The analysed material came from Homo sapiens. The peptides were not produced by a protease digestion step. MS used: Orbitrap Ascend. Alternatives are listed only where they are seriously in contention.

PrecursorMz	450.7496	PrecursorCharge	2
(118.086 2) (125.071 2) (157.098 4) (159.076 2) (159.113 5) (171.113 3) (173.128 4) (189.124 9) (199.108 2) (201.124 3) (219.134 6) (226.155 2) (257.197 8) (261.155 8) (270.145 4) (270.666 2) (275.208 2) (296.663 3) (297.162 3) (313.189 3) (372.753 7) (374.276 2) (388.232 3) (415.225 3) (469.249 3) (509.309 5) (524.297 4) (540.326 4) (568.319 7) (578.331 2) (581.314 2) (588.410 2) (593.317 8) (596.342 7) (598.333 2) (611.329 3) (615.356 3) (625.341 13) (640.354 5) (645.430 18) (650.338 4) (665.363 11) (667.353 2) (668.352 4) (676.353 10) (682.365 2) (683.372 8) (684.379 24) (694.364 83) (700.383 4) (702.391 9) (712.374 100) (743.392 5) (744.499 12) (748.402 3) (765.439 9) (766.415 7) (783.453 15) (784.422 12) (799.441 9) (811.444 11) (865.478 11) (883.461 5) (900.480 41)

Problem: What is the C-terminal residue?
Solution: Alanine (A).

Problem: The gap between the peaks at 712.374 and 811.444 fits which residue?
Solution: The residue matching the gap of 99.070 is valine (V), residue mass 99.068.

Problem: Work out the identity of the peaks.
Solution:
y2+ +VA: 189.124
y8+: 702.391
y9+ +P: 799.441
b2+ +TP: 199.108
b5+ +RGG: 469.249
b6+ +V: 568.319
b7+ +G: 625.341
b8+ +S: 712.374
b9+ +V: 811.444
y8-H2O+: 684.379
b8-H2O+: 694.364
a2+: 171.113
a6+: 540.326
int. GV: 157.098
int. PRGGVG: 524.297

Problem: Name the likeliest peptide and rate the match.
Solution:
  TPRGGVGSVA [very high, 99%]

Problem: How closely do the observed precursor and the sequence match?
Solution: Expected m/z 450.7485; deviation +2.4 ppm.